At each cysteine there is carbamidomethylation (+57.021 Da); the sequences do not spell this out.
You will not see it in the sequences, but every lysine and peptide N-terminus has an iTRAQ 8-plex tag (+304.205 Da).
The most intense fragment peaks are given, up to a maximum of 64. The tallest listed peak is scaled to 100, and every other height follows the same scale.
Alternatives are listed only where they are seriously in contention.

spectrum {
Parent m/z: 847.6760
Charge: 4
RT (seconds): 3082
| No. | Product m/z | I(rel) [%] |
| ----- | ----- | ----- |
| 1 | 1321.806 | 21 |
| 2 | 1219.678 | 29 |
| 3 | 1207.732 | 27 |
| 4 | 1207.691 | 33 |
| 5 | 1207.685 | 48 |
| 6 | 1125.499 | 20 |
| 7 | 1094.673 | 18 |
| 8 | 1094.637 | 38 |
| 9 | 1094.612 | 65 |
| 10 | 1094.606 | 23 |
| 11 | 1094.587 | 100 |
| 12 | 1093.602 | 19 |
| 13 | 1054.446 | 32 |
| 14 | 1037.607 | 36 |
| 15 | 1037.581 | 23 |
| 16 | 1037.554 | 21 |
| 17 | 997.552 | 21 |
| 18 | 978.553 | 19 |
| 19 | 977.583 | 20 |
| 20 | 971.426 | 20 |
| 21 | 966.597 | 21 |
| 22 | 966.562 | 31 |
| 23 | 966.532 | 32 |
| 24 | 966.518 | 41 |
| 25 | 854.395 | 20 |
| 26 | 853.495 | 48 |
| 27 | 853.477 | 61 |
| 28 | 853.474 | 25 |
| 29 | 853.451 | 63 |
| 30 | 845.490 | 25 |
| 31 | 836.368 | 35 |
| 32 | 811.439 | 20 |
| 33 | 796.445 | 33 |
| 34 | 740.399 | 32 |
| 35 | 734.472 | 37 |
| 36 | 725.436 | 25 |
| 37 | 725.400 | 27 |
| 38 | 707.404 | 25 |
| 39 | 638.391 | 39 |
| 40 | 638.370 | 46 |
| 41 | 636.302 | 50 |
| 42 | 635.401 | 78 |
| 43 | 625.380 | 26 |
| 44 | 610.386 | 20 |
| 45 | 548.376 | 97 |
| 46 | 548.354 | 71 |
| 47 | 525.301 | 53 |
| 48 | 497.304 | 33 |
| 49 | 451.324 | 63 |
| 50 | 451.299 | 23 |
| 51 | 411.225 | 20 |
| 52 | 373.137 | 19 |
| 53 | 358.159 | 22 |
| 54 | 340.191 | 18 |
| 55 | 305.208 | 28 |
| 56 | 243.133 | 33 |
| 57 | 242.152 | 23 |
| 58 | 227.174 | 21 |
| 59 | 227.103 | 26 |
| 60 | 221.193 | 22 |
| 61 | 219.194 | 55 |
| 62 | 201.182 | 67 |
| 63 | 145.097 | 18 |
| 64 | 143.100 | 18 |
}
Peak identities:
| m/z | ion |
|---|---|
| 451.324 | y1+ |
| 625.380 | y3+ |
| 740.399 | y4+ |
| 811.439 | y5+ |
| 997.552 | y7+ |
| 636.302 | b3+ |
| 854.395 | b5+ |
| 1054.446 | b7+ |
| 1125.499 | b8+ |
| 1093.602 | y8-NH3+ |
| 836.368 | b5-H2O+ |
| 1094.606 | y8-NH3+ isotope |
First choice: DTDMSEAASDDPELALALQLSVADSSK [90%]
Modified residues: only the fixed ones; Precursor mass error: -3.3 ppm; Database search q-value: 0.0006

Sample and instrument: Sampled organism(s): Arachis hypogaea. Conditions of this sample: run type: fraction series; material: shell; extract: high-pH reversed-phase peptide fraction; itraq channels: mixed treatment conditions. Protease used: trypsin. Acquired on TripleTOF 5600.